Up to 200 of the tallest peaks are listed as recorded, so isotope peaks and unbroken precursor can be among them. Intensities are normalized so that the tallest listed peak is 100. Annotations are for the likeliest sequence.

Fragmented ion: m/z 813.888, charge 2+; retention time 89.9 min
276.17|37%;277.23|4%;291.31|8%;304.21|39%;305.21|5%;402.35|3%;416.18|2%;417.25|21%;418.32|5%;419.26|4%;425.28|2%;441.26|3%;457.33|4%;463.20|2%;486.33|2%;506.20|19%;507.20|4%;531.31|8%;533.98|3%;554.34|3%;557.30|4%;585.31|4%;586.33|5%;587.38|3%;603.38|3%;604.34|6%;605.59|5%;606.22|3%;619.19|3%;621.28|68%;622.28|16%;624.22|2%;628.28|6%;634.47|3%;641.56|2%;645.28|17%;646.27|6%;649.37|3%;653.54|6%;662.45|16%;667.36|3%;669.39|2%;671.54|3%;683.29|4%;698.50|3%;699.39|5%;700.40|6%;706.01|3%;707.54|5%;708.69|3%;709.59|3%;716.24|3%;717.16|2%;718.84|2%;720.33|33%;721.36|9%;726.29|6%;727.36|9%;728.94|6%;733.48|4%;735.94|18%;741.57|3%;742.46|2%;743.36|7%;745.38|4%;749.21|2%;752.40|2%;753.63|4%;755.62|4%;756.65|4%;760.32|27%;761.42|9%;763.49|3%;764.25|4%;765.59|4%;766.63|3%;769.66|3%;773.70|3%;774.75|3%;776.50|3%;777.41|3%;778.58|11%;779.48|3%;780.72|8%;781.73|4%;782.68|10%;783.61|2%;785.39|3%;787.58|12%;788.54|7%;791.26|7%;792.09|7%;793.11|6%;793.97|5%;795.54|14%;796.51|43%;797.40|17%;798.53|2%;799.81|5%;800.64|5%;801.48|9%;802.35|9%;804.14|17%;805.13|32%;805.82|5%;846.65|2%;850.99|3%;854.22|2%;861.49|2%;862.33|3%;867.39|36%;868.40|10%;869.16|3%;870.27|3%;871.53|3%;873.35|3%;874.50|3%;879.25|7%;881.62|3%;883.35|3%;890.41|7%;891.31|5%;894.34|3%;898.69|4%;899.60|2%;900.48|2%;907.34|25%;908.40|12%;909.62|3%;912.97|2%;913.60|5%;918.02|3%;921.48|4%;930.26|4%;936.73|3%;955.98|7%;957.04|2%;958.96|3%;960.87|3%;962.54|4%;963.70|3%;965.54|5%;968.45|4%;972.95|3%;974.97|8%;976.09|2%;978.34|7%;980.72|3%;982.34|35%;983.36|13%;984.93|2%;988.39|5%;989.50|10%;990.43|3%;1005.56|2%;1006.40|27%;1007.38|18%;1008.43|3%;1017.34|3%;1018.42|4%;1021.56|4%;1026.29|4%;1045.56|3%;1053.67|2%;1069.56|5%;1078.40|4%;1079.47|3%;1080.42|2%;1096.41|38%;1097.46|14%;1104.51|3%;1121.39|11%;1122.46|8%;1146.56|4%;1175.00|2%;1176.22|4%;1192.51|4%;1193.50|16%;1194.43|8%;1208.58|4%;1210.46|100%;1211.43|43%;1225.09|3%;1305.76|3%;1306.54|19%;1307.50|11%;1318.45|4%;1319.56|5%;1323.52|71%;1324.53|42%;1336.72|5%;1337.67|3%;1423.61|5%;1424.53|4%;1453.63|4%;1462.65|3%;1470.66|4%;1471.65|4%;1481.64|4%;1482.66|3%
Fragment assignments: y3 +SGK (291.31), y5 +SQ (506.20), y6 +D (621.28), y7 +V (720.33), y8 +F (867.39), y9 +D (982.34), y10 +N (1096.41), y11 +N (1210.46), y12 +I (1323.52), y12++ (662.45), y13 +F (1470.66), y13++ (735.94), b2 +[+57.0215]-VF (304.21), b3 +I (417.25), b4 +N (531.31), b5 +N (645.28), b6 +D (760.32), b7 +F (907.34), b8 +V (1006.40), b9 +D (1121.39), b10 +S (1208.58), b12 +QS (1423.61), y10-H2O (1078.40), y11-H2O (1192.51), y11-NH3 (1193.50), y12-NH3 (1306.54), y13-NH3 (1453.63), b5-NH3 (628.28), b6-NH3 (743.36), b8-H2O (988.39), b8-NH3 (989.50), b11-NH3 (1319.56), b13-H2O (1462.65), a2 (276.17), p-H2O++ (805.13), b3 13C (418.32), y5 13C (507.20), y6 13C (622.28), b5 13C (646.27), y7 13C (721.36), b6 13C (761.42), y8 13C (868.40), b7 13C (908.40), y9 13C (983.36), b8-NH3 13C (990.43), b8 13C (1007.38), y10 13C (1097.46), b9 13C (1122.46), y11-NH3 13C (1194.43), y11 13C (1211.43), y12-NH3 13C (1307.50), y12 13C (1324.53), b12 13C (1424.53), y13 13C (1471.65)
Peptide: [+57.0215]-VFINNDFVDSQSGK - 45%

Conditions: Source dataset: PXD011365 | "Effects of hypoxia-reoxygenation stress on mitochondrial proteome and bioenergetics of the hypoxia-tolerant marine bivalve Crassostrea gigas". Organism: Magallana gigas. Sample details: material: gill mitochondria; extract: phosphoprotein-enriched mitochondrial proteins. Digestion of the proteins employed trypsin. Note that fragmentation was by CID. Fragment m/z values are accurate only to about 0.5.